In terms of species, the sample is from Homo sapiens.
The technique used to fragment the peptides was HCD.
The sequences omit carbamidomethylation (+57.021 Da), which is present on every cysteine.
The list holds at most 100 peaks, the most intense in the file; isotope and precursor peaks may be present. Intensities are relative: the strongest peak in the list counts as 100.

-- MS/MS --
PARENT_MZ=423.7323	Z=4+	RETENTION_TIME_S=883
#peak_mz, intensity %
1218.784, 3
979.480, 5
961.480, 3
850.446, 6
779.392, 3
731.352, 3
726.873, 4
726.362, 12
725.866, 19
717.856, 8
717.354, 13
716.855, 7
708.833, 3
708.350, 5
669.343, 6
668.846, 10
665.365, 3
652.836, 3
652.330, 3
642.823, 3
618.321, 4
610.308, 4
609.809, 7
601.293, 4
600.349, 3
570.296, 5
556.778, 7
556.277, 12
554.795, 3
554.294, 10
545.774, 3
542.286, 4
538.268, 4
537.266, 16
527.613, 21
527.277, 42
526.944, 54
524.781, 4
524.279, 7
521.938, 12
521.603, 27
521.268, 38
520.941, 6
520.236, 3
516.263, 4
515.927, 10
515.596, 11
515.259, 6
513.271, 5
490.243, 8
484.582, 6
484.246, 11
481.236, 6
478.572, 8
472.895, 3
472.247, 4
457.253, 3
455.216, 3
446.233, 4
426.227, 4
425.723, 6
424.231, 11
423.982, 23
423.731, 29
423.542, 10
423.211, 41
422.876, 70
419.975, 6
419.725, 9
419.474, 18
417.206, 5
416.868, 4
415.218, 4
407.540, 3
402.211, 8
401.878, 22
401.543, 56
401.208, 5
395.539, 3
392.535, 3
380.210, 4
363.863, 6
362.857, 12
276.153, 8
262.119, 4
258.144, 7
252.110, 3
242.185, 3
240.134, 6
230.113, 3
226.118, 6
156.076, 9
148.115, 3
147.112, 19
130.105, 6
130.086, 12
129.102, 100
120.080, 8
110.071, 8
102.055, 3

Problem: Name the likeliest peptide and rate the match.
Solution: IKNTQKEANKNFEK
Confidence: high, 99%

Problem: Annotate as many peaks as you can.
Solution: [(102.055, "E immonium"), (120.080, "F immonium"), (129.102, "y1-H2O+"), (130.086, "y1-NH3+"), (130.105, "y1-H2O+ 13C"), (147.112, "y1+"), (148.115, "y1+ 13C"), (242.185, "b2+"), (258.144, "y2-H2O+"), (276.153, "y2+"), (417.206, "y7-NH3++"), (419.474, "parent-NH3++++"), (419.725, "parent-NH3++++ 13C"), (419.975, "parent-NH3++++ 13C2"), (423.731, "parent++++"), (423.982, "parent++++ 13C"), (424.231, "parent++++ 13C2"), (425.723, "y7++"), (426.227, "y7++ 13C"), (446.233, "y11+++"), (457.253, "b8++"), (472.247, "int KNTQ"), (481.236, "y8-H2O++"), (484.246, "y12+++"), (484.582, "y12+++ 13C"), (490.243, "y8++"), (520.236, "y4-NH3+"), (526.944, "y13+++"), (527.277, "y13+++ 13C"), (527.613, "y13+++ 13C2"), (537.266, "y4+"), (538.268, "y4+ 13C"), (545.774, "y9-NH3++"), (554.294, "y9++"), (554.795, "y9++ 13C"), (609.809, "y10-NH3++"), (610.308, "y10-NH3++ 13C"), (618.321, "y10++"), (665.365, "y5+"), (668.846, "y11++"), (669.343, "y11++ 13C"), (716.855, "y12-H2O++"), (717.354, "y12-NH3++"), (717.856, "y12-NH3++ 13C"), (725.866, "y12++"), (726.362, "y12++ 13C"), (779.392, "y6+"), (850.446, "y7+"), (961.480, "y8-H2O+"), (979.480, "y8+")]

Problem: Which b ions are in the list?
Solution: b2 and b8.

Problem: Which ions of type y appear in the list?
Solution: y1, y2, y4, y5, y6, y7, y8, y9, y10, y11, y12 and y13.